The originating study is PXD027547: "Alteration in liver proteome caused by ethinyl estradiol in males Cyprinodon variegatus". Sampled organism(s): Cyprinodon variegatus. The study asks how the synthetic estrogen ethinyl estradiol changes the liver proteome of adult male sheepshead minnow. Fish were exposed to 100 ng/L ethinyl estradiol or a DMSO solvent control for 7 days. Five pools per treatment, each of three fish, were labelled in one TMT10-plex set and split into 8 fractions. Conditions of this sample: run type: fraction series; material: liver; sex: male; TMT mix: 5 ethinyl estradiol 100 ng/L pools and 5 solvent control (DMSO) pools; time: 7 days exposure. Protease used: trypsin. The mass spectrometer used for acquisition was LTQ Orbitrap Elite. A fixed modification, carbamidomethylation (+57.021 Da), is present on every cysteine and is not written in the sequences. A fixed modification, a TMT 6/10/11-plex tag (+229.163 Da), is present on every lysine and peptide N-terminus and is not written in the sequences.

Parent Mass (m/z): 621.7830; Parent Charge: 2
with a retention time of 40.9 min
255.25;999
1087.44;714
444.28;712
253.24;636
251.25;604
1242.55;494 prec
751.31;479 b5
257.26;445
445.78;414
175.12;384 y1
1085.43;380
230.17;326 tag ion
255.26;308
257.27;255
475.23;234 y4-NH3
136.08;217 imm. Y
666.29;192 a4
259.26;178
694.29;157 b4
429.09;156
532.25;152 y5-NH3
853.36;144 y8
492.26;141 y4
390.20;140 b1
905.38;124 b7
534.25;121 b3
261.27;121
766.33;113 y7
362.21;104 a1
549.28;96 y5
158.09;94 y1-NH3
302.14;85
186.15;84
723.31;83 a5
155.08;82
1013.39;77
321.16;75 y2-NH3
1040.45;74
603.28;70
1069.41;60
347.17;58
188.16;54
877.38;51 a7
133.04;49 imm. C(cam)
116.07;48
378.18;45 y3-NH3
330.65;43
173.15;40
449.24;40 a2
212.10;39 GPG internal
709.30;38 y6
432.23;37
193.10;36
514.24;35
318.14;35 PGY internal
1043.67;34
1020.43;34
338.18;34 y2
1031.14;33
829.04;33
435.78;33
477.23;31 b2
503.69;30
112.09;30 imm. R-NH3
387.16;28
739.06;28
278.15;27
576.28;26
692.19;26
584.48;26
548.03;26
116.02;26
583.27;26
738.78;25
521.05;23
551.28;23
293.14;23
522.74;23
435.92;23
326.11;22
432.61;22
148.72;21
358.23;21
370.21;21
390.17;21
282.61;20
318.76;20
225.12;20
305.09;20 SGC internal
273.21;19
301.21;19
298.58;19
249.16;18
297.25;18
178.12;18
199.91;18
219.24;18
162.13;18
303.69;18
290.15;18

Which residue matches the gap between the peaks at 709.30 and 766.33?
A difference of 57.03 is observed; it matches glycine (G), residue mass 57.02.

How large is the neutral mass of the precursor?
Multiplying (m/z − 1.00728) by 2 gives a neutral mass of 1241.551 Da.

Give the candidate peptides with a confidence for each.
CSGCGPGYR [firm]

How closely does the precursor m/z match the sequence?
Taking 621.7815 as the calculated m/z, the error equals +2.4 ppm.

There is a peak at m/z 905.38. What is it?
The ion b7 gives the peak at m/z 905.38; it corresponds to the first 7 residues (CSGCGPG), charge 1+.

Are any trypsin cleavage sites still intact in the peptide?
No site was missed.